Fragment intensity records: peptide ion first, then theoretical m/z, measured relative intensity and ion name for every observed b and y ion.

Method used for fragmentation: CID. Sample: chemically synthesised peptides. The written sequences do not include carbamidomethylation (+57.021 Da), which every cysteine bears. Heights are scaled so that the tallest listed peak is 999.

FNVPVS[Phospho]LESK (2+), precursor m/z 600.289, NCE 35
234.145|30 <y2>;
262.119|559 <b2>;
322.139|30 <y5²⁺>;
361.187|310 <b3>;
371.673|20 <y6²⁺>;
420.199|40 <y7²⁺>;
458.240|20 <b4>;
469.733|90 <y8²⁺>;
557.308|170 <b5>;
643.270|130 <y5>;
724.307|40 <b6>;
742.338|60 <y6>;
837.391|10 <b7>;
839.391|999 <y7>;
938.459|170 <y8>;
966.433|20 <b8>;
1052.502|30 <y9>;
1053.465|20 <b9>

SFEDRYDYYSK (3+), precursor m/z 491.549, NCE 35
235.108|90 <b2>;
457.188|10 <b7²⁺>;
555.249|50 <y8²⁺>;
560.271|20 <y4>;
619.770|999 <y9²⁺>;
675.298|10 <y5>;
693.304|50 <y10²⁺>

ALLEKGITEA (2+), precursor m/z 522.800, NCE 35
185.128|240 <b2>;
219.098|80 <y2>;
298.213|150 <b3>;
320.145|290 <y3>;
413.755|30 <b8²⁺>;
427.255|140 <b4>;
430.740|719 <y8²⁺>;
433.229|20 <y4>;
478.277|999 <b9²⁺>;
487.282|80 <y9²⁺>;
490.251|110 <y5>;
555.350|90 <b5>;
612.372|20 <b6>;
618.346|160 <y6>;
725.456|599 <b7>;
747.388|400 <y7>;
826.503|410 <b8>;
860.472|859 <y8>;
955.546|80 <b9>